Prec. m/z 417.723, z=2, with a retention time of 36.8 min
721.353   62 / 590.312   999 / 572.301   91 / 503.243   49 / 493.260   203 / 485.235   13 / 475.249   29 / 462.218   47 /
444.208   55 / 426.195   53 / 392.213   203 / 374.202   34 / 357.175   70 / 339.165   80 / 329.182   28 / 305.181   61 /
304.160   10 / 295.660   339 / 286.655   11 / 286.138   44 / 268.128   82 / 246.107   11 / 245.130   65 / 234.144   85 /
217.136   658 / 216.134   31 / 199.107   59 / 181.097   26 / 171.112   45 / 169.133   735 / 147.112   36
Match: IMPTSASK [0.99]
Modifications: none; Elemental formula: C35H63N9O12S; Calculated monoisotopic mass: 833.4317 Da; Share of listed intensity explained: 76%; Source protein: Vesicle-associated membrane protein-associated protein B (Vapb, Q9Z269); Residues: 140-147; Stretches of unproven order: none
Annotation:
y6+	590.31
a2+	217.14
y6++	295.66
y5+	493.26
y4+	392.21
y6-H2O+	572.30
y2+	234.14
internal PTS-H2O	268.13
internal PTSA	357.18
b2+	245.13
y7+	721.35
y3+	305.18
internal PT	199.11
internal PTSAS	444.21
internal PT-CO	171.11
internal PTS	286.14
y1+	147.11
y4-H2O+	374.20
y2-H2O+	216.13
y5-H2O+	475.25
internal PT-H2O	181.10
internal SAS	246.11
y6-H2O++	286.66

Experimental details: Derived from Rattus norvegicus. Conditions of this sample: material: beta cell line (insulinoma cells); extract: anti-FLAG co-immunoprecipitate, on-bead tryptic digest. The protease used was trypsin. Instrument and fragmentation method: Q Exactive, HCD.